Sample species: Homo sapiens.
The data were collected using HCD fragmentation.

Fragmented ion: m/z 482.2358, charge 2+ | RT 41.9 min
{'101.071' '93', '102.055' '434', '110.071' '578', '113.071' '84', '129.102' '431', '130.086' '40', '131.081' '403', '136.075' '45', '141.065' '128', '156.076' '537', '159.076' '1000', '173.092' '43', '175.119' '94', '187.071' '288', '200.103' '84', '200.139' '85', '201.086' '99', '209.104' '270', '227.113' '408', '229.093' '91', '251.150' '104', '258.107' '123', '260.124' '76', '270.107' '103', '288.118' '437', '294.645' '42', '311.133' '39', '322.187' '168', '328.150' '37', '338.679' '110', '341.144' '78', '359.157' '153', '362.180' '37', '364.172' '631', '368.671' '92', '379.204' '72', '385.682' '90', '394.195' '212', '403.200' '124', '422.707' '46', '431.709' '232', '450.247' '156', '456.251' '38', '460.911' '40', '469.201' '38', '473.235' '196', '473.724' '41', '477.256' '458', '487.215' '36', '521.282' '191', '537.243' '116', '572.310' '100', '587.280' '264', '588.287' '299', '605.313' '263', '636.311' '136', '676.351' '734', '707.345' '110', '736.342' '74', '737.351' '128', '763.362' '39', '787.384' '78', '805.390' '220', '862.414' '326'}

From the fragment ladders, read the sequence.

The precursor, m/z 482.2358 with charge state 2+, has neutral mass 962.457 Da.

In the y series, reading runs from the C-terminus and begins at water plus a proton (19.018):
y1 156.076: +137.058 = H
y2 227.113: +71.037 = A
y3 364.172: +137.059 = H
y4 477.256: +113.084 = L/I
y5 605.313: +128.057 = Q
y6 676.351: +71.038 = A
y7 805.390: +129.039 = E
y8 862.414: +57.024 = G
Difference between MH+ and the last y ion: 101.05 = T

The b series is read from the N-terminus and starts from a proton (1.007):
b2 159.076: +158.069 = perhaps A + S, or G + T (order unknown)
b3 288.118: +129.042 = E
b4 359.157: +71.039 = A
b5 487.215: +128.058 = Q
b7 737.351: +250.136 = perhaps H + L/I (order unknown)
Beyond the last b ion, up to the whole peptide (MH+, less water): 208.10 = perhaps A + H (order unknown)

Answer: the peptide is TGEAQIHAH, with calculated mass 962.457 Da. The steps do not tell L from I, so the letters chosen there are not shown by the ladders.

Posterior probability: 99%
Peak identities: 156.076: y1; 227.113: y2; 364.172: y3; 477.256: y4; 605.313: y5; 676.351: y6; 338.679: y6++; 805.390: y7; 403.200: y7++; 862.414: y8; 431.709: y8++; 159.076: b2; 288.118: b3; 359.157: b4; 487.215: b5; 737.351: b7; 209.104: y2-H2O; 588.287: y5-NH3; 294.645: y5-NH3++; 787.384: y7-H2O; 394.195: y7-H2O++; 422.707: y8-H2O++; 141.065: b2-H2O; 270.107: b3-H2O; 341.144: b4-H2O; 469.201: b5-H2O; 131.081: a2; 260.124: a3; 473.724: prec-NH3++; 173.092: internal EA-CO; 187.071: internal GE; 200.103: internal AQ; 201.086: internal EA; 251.150: internal IH; 258.107: internal GEA; 322.187: internal IHA; 450.247: internal AQIH; 101.071: imm Q; 102.055: imm E; 110.071: imm H